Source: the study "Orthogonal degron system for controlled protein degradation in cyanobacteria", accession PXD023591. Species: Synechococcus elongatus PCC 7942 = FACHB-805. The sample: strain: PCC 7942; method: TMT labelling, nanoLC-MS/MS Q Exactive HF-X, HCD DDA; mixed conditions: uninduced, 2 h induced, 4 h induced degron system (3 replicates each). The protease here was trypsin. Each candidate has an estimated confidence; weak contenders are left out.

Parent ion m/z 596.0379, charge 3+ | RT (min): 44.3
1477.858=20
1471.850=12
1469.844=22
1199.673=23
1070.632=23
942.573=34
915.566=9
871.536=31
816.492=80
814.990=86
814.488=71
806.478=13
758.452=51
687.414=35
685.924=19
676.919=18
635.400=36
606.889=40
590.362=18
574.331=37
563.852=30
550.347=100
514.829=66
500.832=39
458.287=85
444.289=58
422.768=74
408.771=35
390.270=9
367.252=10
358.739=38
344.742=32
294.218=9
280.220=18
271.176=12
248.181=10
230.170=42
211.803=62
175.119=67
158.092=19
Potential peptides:
1. (+229.16)-K(+229.16)EQALALGTQLR [99%]
Modified residues: a TMT 6/10/11-plex tag on the N-terminus and a TMT 6/10/11-plex tag on K1
Mass error: +2.3 ppm
Bond coverage: 10 of 11
Neutral mass: 1785.092 Da
Peak assignments: 158.09 -> y1-NH3, 175.12 -> y1, 230.17 -> whole tag, 271.18 -> y2-NH3, 294.22 -> b1++, 358.74 -> b2++, 422.77 -> b3++, 458.29 -> b4++, 514.83 -> b5++, 550.35 -> b6++, 574.33 -> y5, 590.36 -> prec-NH3+++, 606.89 -> b7++, 635.40 -> b8++, 676.92 -> b9-H2O++, 685.92 -> b9++, 687.41 -> y6, 758.45 -> y7, 871.54 -> y8, 915.57 -> b4, 942.57 -> y9, 1070.63 -> y10, 1199.67 -> y11